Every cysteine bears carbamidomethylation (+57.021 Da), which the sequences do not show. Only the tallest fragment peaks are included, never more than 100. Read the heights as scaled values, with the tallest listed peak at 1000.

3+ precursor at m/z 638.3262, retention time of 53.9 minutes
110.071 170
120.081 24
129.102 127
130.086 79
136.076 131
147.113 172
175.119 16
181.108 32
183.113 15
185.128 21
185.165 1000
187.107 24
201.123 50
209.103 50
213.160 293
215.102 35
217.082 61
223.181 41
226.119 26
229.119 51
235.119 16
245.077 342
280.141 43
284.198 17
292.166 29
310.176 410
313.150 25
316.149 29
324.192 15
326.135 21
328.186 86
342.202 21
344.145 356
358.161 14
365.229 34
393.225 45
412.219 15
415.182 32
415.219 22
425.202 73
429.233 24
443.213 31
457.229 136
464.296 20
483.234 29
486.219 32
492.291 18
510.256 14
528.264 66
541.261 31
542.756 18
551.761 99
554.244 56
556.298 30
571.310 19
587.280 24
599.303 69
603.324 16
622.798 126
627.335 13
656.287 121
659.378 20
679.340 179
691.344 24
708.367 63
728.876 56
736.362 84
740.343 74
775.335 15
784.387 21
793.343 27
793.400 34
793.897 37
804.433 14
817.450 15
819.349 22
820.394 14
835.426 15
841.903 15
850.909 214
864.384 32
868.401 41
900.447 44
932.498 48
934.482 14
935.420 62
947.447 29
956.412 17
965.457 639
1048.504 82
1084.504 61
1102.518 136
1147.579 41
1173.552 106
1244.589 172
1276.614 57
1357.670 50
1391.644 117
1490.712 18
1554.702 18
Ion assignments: 185.17 -> a(2), 965.46 -> y(8), 310.18 -> y(2), 344.15 -> internal VDE, 245.08 -> internal DE, 213.16 -> b(2), 850.91 -> y(15)(2+), 679.34 -> y(12)(2+), 147.11 -> y(1), 1244.59 -> y(11), 110.07 -> imm(H), 457.23 -> b(4), 1102.52 -> y(9), 136.08 -> imm(Y), 129.10 -> y(1)-H2O, 622.80 -> y(11)(2+), 656.29 -> internal PQSVED, 1173.55 -> y(10), 551.76 -> y(9)(2+), 328.19 -> b(3), 130.09 -> y(1)-NH3, 740.34 -> y(6), 425.20 -> y(3), 1084.50 -> y(9)-H2O, 217.08 -> internal DE-CO, 554.24 -> y(4), 728.88 -> y(13)(2+), 229.12 -> internal EV, 201.12 -> internal EV-CO, 1357.67 -> y(12), 209.10 -> internal AH, 393.23 -> internal IAAH, 900.45 -> y(16)(2+), 280.14 -> internal AAH, 868.40 -> y(7), 793.90 -> y(14)(2+)+i, 215.10 -> internal VD, 793.40 -> y(14)(2+), 181.11 -> internal AH-CO, 443.21 -> internal VDEV, 541.26 -> internal PQSVE, 556.30 -> b(5), 483.23 -> y(8)(2+), 316.15 -> internal SVE, 947.45 -> y(8)-H2O, 292.17 -> y(2)-H2O, 226.12 -> internal PQ, 313.15 -> internal PQS, 187.11 -> internal SV, 587.28 -> y(10)(2+), 429.23 -> a(4), 784.39 -> y(14)-H2O(2+), 342.20 -> internal EVI, 326.14 -> internal VDE-H2O, 185.13 -> internal IA, 542.76 -> y(9)-H2O(2+), 284.20 -> internal VIA, 235.12 -> internal HP, 324.19 -> internal EVI-H2O, 841.90 -> y(15)-H2O(2+), 412.22 -> internal PQSV
Best hit: LVDEVIAAHPQSVEDYK
Confidence in the match: 0.99
Matched intensity: 84% | Bond coverage: 15 of 16 | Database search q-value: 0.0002 | Observed mass: 1911.957 Da

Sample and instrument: The peptides come from proteins digested with trypsin. Mass spectrometer: Orbitrap Exploris 480. Fragmentation method: HCD.